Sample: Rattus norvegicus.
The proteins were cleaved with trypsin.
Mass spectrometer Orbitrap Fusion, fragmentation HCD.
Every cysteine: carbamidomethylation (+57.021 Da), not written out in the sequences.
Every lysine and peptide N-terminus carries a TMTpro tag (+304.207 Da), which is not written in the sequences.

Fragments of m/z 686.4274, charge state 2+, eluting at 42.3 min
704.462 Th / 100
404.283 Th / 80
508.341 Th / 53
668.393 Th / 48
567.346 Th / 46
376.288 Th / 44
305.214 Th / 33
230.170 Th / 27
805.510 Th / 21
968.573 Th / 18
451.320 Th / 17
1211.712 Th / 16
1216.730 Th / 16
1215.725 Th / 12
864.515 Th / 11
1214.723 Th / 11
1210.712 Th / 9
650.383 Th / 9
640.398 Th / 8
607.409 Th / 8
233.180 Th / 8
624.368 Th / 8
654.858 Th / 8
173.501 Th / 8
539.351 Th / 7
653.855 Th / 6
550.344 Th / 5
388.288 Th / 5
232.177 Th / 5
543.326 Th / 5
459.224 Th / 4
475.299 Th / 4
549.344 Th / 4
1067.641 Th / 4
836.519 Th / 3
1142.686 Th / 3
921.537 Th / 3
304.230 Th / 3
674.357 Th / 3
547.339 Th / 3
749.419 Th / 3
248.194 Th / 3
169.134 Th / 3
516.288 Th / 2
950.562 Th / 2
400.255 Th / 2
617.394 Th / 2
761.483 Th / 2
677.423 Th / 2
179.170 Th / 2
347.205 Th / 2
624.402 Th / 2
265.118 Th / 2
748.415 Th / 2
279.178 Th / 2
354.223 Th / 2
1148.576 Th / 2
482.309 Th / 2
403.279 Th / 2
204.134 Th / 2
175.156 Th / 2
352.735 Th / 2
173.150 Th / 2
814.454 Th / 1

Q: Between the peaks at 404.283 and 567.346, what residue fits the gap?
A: The interval measures 163.063 and matches tyrosine (Y), residue mass 163.063.

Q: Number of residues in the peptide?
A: 7 amino acid residues.

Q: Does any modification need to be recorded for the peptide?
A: The answer is no.

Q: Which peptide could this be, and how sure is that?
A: VYTPVGK (confidence 99%)

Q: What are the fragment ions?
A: y1 +K at 451.320 | y2 +G at 508.341 | y3 +V at 607.409 | y4 +P at 704.462 | y4++ at 352.735 | y5 +T at 805.510 | y6 +Y at 968.573 | b1 +V at 404.283 | b2 +Y at 567.346 | b3 +T at 668.393 | b5 +PV at 864.515 | b6 +G at 921.537 | y6-H2O at 950.562 | b3-H2O at 650.383 | a1 at 376.288 | a2 at 539.351 | a3 at 640.398 | a5 at 836.519 | p-H2O++ at 677.423 | int. YT at 265.118 | cleaved tag at 305.214

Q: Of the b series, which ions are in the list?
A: b1, b2, b3, b5 and b6.

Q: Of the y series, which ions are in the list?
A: y1, y2, y3, y4, y5 and y6.

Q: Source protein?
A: Aminopeptidase (Npepps, F1M9V7), residues 269 to 275.

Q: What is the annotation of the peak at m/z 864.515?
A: m/z 864.515 is b5: the first 5 residues (VYTPV), charge 1+.